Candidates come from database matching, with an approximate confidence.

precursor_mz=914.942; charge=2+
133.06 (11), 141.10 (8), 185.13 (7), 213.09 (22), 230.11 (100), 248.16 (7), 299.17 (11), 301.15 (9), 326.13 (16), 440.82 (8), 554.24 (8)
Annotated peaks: 133.06 [y1]; 230.11 [y2]; 301.15 [y3]; 185.13 [b2]; 299.17 [b3]; 213.09 [y2-NH3]
Assignment: ALNVEPDGTGLTC[+57.0215]SLAPN
Probability correct: 0.90
Modified residues: carbamidomethylation on C13 | Formula: C76H125N21O29S | Protein's organism: Rattus norvegicus | Measured neutral mass: 1827.869 Da | Stretches of unproven order: A1-L2, V4-L15

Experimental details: Organism: Rattus norvegicus. The peptides result from digestion with trypsin.